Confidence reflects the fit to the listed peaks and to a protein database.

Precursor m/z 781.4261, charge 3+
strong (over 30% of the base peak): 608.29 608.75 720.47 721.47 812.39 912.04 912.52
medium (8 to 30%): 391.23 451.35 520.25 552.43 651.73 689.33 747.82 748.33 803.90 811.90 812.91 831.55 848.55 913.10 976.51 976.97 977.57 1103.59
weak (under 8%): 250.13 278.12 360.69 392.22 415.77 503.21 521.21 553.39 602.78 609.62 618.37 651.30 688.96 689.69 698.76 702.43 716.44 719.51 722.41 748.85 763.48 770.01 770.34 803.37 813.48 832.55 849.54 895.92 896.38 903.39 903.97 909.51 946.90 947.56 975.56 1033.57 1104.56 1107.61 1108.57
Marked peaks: 720.47 -> y(4), 608.75 -> y(11)+++, 912.04 -> y(11)++, 721.47 -> y(4) iso1, 812.39 -> b(11)++, 552.43 -> y(2), 391.23 -> b(3), 651.73 -> y(12)+++, 848.55 -> y(5), 748.33 -> b(10)++, 689.33 -> b(9)-H2O++ or y(13)+++, 451.35 -> y(1), 520.25 -> b(4), 976.51 -> y(12)++, 831.55 -> y(5)-NH3, 947.56 -> y(6), 278.12 -> b(2), 849.54 -> y(5) iso1, 553.39 -> y(2) iso1, 1107.61 -> y(7), 702.43 -> y(4)-H2O, 832.55 -> y(5)-NH3 iso1, 618.37 -> b(8)++, 895.92 -> b(13)++, 521.21 -> b(4) iso1, 392.22 -> b(3) iso1, 250.13 -> a(2), 1108.57 -> y(7) iso1, 503.21 -> b(4)-NH3
Best match: NYLEPGK[TMTpro]EC[Carbamidomethyl]VQPATK[TMTpro]
Confidence in the match: confident, 98%
PTMs: a TMTpro tag on K7, carbamidomethylation on C9 and a TMTpro tag on K15; Elemental formula: C91[13C]14H170N22[15N]4O31S; Theoretical neutral mass: 2341.2597 Da; Mass error: -1.4 ppm; Intensity explained: 60%; Backbone bonds with an ion: 9 of 14; Protein: Sarcoplasmic/endoplasmic reticulum calcium ATPase 2 (ATP2A2, P16615); Position in protein: 989-1003; Measured neutral mass: 2341.256 Da; Stretches of unproven order: N1-Y2, P5-E8, P12-A13

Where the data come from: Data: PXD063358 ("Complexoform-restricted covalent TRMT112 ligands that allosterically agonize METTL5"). The sample was prepared from Homo sapiens. The sample: strain: Ramos; material: cells; extract: streptavidin enrichment of probe-labelled proteins (protein-directed ABPP); method: TMT multiplex, MS3, Orbitrap; multiplexed conditions: DMSO or competitors FWG-1A, FWG-1B, FWG-2A, FWG-2B (50 µM, 3 h) followed by alkyne probes FWG-3A, FWG-3B, FWG-4A, FWG-4B (10 µM, 1 h); fraction: 06. Proteolytic enzyme: trypsin. Ions fragmented via CID. Low-resolution MS/MS; allow 0.5 m/z on fragment masses.